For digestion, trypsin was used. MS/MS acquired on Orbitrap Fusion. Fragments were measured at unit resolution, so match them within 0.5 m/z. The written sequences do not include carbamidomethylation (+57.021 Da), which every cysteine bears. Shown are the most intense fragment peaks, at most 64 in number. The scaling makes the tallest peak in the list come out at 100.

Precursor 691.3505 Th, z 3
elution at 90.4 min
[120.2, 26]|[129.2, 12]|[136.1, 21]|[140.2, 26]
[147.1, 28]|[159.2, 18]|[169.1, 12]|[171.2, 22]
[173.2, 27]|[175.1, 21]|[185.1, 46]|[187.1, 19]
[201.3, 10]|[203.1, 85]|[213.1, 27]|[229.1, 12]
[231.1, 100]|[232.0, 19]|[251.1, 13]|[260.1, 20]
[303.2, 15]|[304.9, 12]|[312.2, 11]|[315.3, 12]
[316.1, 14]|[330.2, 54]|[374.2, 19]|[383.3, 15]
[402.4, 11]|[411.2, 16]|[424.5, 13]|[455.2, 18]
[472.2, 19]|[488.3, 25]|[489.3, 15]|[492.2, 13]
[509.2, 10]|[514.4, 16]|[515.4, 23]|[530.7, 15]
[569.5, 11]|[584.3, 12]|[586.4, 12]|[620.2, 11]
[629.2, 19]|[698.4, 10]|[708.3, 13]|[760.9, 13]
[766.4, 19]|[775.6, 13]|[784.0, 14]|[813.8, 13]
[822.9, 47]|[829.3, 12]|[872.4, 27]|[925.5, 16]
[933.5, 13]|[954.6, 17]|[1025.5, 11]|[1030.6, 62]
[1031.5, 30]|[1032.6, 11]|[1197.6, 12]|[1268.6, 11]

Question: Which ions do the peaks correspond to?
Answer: 231.1 = b2 | 203.1 = a2 | 1030.6 = y9 | 330.2 = b3 | 822.9 = y14^2 | 1031.5 = y9 13C | 147.1 = y1 | 213.1 = b2-18 | 120.2 = immonium F | 260.1 = y2 | 472.2 = y4-17 | 374.2 = y3 | 954.6 = b17-18^2 | 411.2 = b4-18 | 514.4 = a5 | 489.3 = y4 | 933.5 = y8 | 708.3 = y12^2 | 584.3 = y10^2 | 1268.6 = y11 | 312.2 = b3-18

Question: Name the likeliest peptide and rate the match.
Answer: TEVVIDFTHPDVVMDNLK
ID confidence: 0.99

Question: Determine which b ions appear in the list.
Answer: b2 and b3.

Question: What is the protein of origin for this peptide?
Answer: 4-hydroxy-tetrahydrodipicolinate reductase (dapB, A0QVR3), residues 46 to 63.

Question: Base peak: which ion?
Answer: m/z 231.1 = b2; the first 2 residues (TE), charge 1+.

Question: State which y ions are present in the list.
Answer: y1, y2, y3, y4, y8, y9, y10, y11, y12 and y14.